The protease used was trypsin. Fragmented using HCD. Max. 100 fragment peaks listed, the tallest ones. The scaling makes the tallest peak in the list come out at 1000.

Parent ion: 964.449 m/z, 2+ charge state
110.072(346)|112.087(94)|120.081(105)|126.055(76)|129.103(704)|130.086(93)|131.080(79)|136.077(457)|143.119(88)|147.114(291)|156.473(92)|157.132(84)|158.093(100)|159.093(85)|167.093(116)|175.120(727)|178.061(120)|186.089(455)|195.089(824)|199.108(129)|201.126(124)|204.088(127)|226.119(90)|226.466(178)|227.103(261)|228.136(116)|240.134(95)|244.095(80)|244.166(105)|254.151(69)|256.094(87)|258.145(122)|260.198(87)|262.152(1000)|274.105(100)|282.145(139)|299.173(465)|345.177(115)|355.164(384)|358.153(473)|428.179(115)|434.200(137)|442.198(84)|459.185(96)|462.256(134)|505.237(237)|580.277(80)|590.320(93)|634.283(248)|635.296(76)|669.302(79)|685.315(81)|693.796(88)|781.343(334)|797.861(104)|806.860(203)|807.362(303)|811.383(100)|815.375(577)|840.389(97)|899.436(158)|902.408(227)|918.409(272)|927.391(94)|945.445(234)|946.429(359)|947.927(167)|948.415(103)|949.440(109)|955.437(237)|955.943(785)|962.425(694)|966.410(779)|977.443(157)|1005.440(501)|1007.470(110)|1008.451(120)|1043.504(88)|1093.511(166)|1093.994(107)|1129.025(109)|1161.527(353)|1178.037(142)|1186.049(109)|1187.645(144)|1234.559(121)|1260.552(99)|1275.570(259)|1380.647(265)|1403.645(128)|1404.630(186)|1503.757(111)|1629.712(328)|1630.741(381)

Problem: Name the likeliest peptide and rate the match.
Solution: QGLPEQNGVSHFEAGDSR (very strong, 99%)

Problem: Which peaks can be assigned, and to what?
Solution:
175.120  y1
262.152  y2
434.200  y4
505.237  y5
634.283  y6
781.343  y7
918.409  y8
1005.440  y9
1161.527  y11
1275.570  y12
1403.645  y13
1629.712  y15
815.375  y15^2+
186.089  b2
299.173  b3
693.796  y13-17^2+
806.860  y15-17^2+
282.145  b3-17
807.362  b8-17
158.093  a2
955.437  p-18^2+
955.943  p-17^2+
199.108  internal-PE-28
227.103  internal-PE
244.095  internal-AGD
355.164  internal-PEQ
110.072  Imm-H
112.087  Imm-R-17
120.081  Imm-F

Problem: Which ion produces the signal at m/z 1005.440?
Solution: The peak at m/z 1005.440 is y9: the last 9 residues (SHFEAGDSR), charge 1+.